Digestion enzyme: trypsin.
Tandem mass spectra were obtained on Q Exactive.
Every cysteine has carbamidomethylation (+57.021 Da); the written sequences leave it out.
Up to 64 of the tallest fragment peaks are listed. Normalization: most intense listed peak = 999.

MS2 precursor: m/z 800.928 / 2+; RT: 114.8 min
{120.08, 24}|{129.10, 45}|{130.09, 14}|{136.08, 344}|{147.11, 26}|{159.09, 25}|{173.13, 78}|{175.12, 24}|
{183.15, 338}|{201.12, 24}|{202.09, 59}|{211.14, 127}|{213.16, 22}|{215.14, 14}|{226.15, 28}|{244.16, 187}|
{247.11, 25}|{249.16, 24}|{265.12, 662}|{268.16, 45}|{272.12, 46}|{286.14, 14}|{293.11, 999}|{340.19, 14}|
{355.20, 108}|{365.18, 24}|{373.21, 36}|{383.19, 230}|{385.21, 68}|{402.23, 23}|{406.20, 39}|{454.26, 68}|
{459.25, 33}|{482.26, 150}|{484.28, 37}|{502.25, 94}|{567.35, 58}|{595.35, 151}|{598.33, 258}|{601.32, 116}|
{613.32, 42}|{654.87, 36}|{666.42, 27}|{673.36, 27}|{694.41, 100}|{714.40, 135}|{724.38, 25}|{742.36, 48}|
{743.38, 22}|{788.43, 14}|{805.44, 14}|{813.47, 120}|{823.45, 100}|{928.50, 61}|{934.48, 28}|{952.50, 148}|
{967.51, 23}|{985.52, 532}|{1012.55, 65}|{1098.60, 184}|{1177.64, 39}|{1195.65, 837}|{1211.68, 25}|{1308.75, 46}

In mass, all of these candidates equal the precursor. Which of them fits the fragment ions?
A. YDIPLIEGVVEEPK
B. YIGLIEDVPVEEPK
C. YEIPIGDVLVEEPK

Answer: C
Matched b and y ions: 5 for A, 5 for B and 17 for C.

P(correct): 0.99
Annotated peaks:
| m/z | ion |
|---|---|
| 147.11 | y(1) |
| 244.16 | y(2) |
| 373.21 | y(3) |
| 502.25 | y(4) |
| 601.32 | y(5) |
| 714.40 | y(6) |
| 813.47 | y(7) |
| 928.50 | y(8) |
| 985.52 | y(9) |
| 1098.60 | y(10) |
| 1195.65 | y(11) |
| 598.33 | y(11)++ |
| 1308.75 | y(12) |
| 654.87 | y(12)++ |
| 293.11 | b(2) |
| 406.20 | b(3) |
| 673.36 | b(6) |
| 129.10 | y(1)-H2O |
| 130.09 | y(1)-NH3 |
| 226.15 | y(2)-H2O |
| 355.20 | y(3)-H2O |
| 967.51 | y(9)-H2O |
| 1177.64 | y(11)-H2O |
| 265.12 | a(2) |
| 183.15 | int. IP-CO |
| 211.14 | int. IP |
| 213.16 | int. VL |
| 268.16 | int. PIG |
| 272.12 | int. GDV |
| 286.14 | int. IGD |
| 340.19 | int. EIP |
| 383.19 | int. PIGD |
| 385.21 | int. IGDV |
| 482.26 | int. PIGDV |
| 595.35 | int. PIGDVL |
| 136.08 | imm Y |